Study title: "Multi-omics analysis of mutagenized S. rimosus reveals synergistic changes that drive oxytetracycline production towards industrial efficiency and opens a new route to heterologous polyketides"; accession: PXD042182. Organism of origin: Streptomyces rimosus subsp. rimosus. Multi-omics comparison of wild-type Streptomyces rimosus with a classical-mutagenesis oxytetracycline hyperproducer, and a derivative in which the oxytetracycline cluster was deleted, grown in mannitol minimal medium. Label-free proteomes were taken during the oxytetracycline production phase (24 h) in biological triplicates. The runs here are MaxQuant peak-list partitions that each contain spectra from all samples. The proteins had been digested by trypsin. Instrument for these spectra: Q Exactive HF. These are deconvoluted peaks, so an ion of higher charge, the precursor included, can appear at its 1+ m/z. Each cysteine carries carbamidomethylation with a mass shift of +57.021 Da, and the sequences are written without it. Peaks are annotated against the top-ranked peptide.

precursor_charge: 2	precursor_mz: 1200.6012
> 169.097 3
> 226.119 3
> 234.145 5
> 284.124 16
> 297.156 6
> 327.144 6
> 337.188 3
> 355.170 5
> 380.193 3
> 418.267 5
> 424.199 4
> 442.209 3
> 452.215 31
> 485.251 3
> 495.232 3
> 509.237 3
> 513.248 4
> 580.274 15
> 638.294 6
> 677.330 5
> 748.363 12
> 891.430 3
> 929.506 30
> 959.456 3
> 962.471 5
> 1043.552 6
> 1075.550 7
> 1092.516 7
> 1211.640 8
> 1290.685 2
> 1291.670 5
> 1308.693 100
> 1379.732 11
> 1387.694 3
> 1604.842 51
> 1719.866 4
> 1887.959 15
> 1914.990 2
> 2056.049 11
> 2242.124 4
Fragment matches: 234.145 (y2); 418.267 (y4); 929.506 (y10); 1043.552 (y11); 1211.640 (y13); 1308.693 (y14); 1379.732 (y15); 1604.842 (y17); 1719.866 (y18); 1887.959 (y20); 2056.049 (y22); 2242.124 (y23); 442.209 (b4); 513.248 (b5); 1092.516 (b11); 1290.685 (y14-H2O); 1291.670 (y14-NH3); 327.144 (b3-H2O); 424.199 (b4-H2O); 495.232 (b5-H2O); 485.251 (a5); 169.097 (internal PA); 226.119 (internal PQ); 284.124 (internal PAD); 297.156 (internal PQA); 337.188 (internal PAPA); 380.193 (internal PPAN); 452.215 (internal PAPAD); 509.237 (internal PADPQ); 580.274 (internal PADPQA)
Candidate sequences: {"ASWPAPADPQAPPANPGGSNVAISK": "99%"}
Formula: C106H162N30O34; Matched intensity: 88%; Source protein: Uncharacterized protein (SRIMR7_26325, A0ABY3Z5W0); Residues: 78-102; Organism: Streptomyces rimosus; Observed mass: 2399.188 Da